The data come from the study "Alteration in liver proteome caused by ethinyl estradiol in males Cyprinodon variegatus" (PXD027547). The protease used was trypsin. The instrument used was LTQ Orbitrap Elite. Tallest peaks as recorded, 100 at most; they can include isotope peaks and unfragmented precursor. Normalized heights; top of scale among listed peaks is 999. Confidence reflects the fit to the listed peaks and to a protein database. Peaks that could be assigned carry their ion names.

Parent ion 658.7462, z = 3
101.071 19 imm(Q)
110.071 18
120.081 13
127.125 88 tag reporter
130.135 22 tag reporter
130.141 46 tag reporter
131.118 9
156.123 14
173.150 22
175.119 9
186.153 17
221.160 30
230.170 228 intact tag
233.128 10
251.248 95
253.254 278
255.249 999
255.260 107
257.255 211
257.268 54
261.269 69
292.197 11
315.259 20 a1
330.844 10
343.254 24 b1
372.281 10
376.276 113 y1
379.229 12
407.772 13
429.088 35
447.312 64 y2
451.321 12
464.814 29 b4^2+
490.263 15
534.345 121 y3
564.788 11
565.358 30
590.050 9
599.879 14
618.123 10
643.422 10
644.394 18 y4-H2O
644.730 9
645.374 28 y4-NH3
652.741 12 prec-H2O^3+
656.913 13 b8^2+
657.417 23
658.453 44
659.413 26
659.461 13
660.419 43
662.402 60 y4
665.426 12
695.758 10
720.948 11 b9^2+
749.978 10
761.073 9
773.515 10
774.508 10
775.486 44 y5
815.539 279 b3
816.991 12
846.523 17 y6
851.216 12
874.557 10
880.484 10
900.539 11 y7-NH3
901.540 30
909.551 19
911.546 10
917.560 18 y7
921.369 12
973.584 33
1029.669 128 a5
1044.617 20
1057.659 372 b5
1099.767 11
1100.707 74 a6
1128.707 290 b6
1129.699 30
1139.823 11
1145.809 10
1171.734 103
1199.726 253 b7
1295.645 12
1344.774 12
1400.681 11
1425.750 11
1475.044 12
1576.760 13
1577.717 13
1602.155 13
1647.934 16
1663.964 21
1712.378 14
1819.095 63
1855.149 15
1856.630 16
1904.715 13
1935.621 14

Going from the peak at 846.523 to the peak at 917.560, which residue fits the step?
The distance between the peaks is 71.037, which fits the residue mass of alanine (A), 71.037.

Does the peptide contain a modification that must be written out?
Yes, it carries a TMT 6/10/11-plex tag on the N-terminus, a TMT 6/10/11-plex tag on K2 and a TMT 6/10/11-plex tag on K12.

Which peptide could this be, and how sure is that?
1. (tmt)-IK(tmt)DLEAALQSAK(tmt), probability 0.99

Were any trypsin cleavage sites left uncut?
1 found, after K2.

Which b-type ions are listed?
b1, b3, b4, b5, b6, b7, b8 and b9.

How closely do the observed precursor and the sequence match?
Since the calculated m/z is 658.7449, the error works out to +1.9 ppm.